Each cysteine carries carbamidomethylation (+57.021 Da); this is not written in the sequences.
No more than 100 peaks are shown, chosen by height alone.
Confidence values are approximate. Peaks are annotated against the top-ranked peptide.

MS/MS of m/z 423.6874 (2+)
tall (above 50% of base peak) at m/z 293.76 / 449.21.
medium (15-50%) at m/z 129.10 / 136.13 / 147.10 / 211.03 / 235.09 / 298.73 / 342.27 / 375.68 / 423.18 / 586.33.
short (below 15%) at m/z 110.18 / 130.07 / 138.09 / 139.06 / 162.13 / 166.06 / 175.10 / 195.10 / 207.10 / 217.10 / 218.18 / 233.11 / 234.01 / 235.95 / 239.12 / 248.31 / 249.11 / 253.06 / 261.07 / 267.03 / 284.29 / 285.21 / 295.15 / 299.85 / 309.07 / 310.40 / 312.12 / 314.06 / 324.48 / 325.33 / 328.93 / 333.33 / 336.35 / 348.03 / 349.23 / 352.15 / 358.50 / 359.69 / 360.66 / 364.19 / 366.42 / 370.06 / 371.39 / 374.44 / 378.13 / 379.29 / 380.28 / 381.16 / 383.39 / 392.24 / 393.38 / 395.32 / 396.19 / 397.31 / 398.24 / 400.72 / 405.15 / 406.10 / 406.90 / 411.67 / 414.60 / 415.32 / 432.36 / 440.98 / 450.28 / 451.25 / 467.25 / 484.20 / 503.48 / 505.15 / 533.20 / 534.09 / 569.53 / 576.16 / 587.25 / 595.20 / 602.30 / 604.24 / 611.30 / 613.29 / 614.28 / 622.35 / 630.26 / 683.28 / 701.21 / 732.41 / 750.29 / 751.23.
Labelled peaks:
175.10	y1 +R
392.24	y3 +GC
449.21	y4 +G
586.33	y5 +H
293.76	y5++
683.28	y6 +P
342.27	y6++
261.07	b2 +YP
398.24	b3 +H
380.28	b3-H2O
233.11	a2
414.60	parent-H2O++
110.18	Imm-H
450.28	y4 iso1
587.25	y5 iso1
ID: YPHGGCR - 95%
Formula: C35H51N13O10S
Calculated monoisotopic mass: 845.3603 Da
Intensity explained: 34%
Backbone bonds with an ion: 5 of 6
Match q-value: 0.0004
Protein: Multiple epidermal growth factor-like domains protein 8 (MEGF8, Q7Z7M0)
Protein positions: 985-991
Protein's organism: Homo sapiens
Observed mass: 845.360 Da
Order taken from the database: G5-C6

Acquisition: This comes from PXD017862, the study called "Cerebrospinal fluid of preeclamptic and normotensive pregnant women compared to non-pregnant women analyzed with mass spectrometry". The sample comes from Homo sapiens. Sample conditions: material: cerebrospinal fluid; clinical group: preeclampsia. Protease for the digest: trypsin. What were the spectra measured on? Orbitrap Fusion Lumos. The fragment scans are low resolution (about ±0.5 m/z).